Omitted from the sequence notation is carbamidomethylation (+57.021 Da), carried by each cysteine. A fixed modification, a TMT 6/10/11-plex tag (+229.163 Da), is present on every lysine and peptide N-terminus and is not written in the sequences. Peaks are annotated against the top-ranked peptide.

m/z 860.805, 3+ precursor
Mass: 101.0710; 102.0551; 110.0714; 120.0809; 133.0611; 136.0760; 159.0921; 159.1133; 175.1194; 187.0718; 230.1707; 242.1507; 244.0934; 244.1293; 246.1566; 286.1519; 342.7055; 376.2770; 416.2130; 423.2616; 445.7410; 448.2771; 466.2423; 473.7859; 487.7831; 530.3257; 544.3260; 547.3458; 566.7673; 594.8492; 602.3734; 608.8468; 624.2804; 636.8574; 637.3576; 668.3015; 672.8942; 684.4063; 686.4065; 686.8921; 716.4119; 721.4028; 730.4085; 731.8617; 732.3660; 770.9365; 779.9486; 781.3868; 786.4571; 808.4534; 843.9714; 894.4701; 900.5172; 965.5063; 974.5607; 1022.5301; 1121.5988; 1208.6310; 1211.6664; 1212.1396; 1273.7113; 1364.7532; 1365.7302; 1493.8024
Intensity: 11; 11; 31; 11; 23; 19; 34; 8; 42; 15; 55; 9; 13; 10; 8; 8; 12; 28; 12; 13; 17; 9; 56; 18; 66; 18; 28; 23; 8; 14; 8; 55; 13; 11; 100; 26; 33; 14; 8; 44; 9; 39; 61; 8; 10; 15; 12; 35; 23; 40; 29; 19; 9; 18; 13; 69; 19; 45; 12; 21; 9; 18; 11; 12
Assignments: 175.1194 y_1; 466.2423 y_3; 668.3015 y_5; 781.3868 y_6; 894.4701 y_7; 965.5063 y_8; 1022.5301 y_9; 1121.5988 y_10; 1208.6310 y_11; 423.2616 b_3 2+; 974.5607 b_4; 487.7831 b_4 2+; 544.3260 b_5 2+; 608.8468 b_6 2+; 1273.7113 b_7; 637.3576 b_7 2+; 686.8921 b_8 2+; 730.4085 b_9 2+; 779.9486 b_10 2+; 808.4534 b_11 2+; 843.9714 b_12 2+; 900.5172 b_13 2+; 286.1519 y_2-NH3; 721.4028 b_9-H2O 2+; 770.9365 b_10-H2O 2+; 187.0718 int. EG; 242.1507 int. GAI; 244.1293 int. GVS; 101.0710 immonium Q; 102.0551 immonium E; 136.0760 immonium Y; 230.1707 intact tag
Peptide: EKEEIEGVSVGAILSDYQR [0.99]
Modified residues: only the fixed ones; Chemical formula: C107[13C]8H188N26[15N]2O38; Calculated monoisotopic mass: 2579.3848 Da; Explained intensity: 67%; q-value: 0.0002; Protein match: Diphthine--ammonia ligase (Dph6, Q5M9F5); Residues: 105-123; Taxon: Rattus norvegicus; Precursor neutral mass: 2579.393 Da

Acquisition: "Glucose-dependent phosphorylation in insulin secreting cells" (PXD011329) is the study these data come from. Sample source (organism): Rattus norvegicus. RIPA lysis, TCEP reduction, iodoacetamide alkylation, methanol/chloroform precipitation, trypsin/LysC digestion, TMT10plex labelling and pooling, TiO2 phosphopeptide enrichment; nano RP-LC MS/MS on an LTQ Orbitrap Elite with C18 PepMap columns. Sample details: strain: INS-1E; material: cell lysate; medium: Krebs-Ringer bicarbonate HEPES buffer; extract: TiO2 phosphopeptide-enriched; multiplexed conditions: high glucose 16.7 mM and low glucose 2.5 mM at 5, 30 and 60 min. Digestion protease: trypsin. Instrument | LTQ Orbitrap Elite.